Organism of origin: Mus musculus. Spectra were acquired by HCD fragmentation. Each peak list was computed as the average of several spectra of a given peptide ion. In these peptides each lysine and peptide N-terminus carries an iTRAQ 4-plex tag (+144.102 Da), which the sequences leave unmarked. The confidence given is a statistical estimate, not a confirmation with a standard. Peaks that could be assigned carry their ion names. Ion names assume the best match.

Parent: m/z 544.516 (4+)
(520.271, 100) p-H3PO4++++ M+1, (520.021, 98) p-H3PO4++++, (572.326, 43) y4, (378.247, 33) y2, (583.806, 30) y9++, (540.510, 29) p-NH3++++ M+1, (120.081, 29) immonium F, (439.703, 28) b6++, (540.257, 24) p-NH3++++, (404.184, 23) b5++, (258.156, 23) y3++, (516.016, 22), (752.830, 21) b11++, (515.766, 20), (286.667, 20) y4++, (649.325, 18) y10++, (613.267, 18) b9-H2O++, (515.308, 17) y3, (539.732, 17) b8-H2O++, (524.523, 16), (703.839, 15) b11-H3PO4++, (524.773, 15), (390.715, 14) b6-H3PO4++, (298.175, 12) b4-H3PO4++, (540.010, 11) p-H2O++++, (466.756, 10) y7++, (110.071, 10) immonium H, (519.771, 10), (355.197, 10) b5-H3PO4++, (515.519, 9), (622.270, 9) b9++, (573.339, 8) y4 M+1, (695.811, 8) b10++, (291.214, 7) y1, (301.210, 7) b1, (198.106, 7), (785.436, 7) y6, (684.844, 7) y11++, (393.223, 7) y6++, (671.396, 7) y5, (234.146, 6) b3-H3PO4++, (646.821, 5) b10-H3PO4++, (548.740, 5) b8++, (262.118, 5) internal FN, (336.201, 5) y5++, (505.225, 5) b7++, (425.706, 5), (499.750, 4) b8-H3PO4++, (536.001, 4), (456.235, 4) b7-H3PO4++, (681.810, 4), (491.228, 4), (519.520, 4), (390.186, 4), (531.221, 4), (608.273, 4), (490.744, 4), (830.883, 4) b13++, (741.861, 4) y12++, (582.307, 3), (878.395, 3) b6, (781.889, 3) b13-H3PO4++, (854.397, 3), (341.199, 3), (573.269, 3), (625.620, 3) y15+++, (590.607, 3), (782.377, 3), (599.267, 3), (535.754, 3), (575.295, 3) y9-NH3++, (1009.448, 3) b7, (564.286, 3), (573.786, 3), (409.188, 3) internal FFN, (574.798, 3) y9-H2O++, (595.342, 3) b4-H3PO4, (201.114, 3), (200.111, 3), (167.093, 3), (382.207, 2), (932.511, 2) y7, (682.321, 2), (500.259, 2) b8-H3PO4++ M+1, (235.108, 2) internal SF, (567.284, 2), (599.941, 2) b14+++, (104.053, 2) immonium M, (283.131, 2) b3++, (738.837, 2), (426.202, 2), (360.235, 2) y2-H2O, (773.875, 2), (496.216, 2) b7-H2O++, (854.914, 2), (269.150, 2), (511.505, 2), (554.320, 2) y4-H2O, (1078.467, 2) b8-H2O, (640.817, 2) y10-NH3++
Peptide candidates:
1) RPS[Phospho]QNAMSFFNVGHSK, almost certain, 99%
Elemental formula: C86[13C]6H144N27[15N]2O28PS | Backbone bonds with an ion: 14 of 15 | Protein's organism: Mus musculus | Residues whose order the peaks leave open: P2-S3